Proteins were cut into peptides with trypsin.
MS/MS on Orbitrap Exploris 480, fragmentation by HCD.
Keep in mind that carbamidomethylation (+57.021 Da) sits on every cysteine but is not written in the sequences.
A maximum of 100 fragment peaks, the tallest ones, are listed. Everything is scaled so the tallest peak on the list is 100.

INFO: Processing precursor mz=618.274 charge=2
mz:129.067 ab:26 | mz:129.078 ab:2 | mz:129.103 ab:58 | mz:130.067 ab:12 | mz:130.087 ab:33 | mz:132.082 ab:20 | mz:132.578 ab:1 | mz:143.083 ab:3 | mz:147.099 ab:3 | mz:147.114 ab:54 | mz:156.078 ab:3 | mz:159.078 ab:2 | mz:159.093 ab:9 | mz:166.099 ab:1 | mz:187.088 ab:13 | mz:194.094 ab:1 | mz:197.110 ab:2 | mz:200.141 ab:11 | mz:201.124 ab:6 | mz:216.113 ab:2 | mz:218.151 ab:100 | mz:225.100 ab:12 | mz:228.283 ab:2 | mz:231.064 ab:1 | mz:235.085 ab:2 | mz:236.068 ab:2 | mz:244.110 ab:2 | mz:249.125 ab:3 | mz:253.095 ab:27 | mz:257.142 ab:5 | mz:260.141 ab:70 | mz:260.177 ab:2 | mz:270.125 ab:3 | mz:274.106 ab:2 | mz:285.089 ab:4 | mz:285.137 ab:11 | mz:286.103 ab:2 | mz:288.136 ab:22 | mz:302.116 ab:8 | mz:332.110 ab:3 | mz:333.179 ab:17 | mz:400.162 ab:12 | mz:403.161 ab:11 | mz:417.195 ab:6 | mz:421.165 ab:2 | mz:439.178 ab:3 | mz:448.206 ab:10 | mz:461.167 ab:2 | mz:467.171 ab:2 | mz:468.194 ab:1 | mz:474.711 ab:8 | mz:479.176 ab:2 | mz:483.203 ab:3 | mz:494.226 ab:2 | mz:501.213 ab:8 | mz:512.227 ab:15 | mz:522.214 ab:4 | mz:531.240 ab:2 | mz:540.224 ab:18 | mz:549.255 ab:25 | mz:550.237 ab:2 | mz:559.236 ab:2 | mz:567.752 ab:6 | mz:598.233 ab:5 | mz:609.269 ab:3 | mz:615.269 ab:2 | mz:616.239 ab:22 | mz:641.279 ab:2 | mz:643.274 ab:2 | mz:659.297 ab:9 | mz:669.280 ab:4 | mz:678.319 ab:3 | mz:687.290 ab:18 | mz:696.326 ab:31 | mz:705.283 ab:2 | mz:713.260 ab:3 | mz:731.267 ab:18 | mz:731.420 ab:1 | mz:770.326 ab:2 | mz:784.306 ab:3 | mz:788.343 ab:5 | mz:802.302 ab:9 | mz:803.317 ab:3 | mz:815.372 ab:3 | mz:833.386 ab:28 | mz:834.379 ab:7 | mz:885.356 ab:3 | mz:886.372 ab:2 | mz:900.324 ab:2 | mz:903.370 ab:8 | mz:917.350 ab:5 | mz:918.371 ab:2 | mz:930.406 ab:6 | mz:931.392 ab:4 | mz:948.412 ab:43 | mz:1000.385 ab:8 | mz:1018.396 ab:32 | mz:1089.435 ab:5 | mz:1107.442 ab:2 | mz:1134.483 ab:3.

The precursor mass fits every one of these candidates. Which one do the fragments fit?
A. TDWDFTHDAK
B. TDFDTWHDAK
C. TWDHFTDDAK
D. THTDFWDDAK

C fits best. How many b and y ions match? 11 for A, 9 for B, 20 for C and 10 for D.

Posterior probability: 99%
Annotated peaks: 129.103 y1-18, 130.087 y1-17, 147.114 y1, 159.093 W immonium, 200.141 y2-18, 201.124 y2-17, 218.151 y2, 225.100 int DH-28, 231.064 int DD, 249.125 int FT, 253.095 int DH, 257.142 int HF-28, 260.141 a2, 270.125 b2-18, 285.137 int HF, 288.136 b2, 302.116 int WD, 332.110 int TDD, 333.179 y3, 400.162 int DHF, 403.161 b3, 417.195 y7^2, 439.178 int WDH, 448.206 y4, 474.711 y8^2, 501.213 int DHFT, 512.227 a4, 522.214 b4-18, 531.240 y5-18, 540.224 b4, 549.255 y5, 559.236 y9-17^2, 567.752 y9^2, 609.269 precursor-18^2, 659.297 a5, 669.280 b5-18, 678.319 y6-18, 687.290 b5, 696.326 y6, 770.326 b6-18, 788.343 b6, 815.372 y7-18, 833.386 y7, 885.356 b7-18, 903.370 b7, 930.406 y8-18, 931.392 y8-17, 948.412 y8, 1000.385 b8-18, 1018.396 b8, 1089.435 b9, 1134.483 y9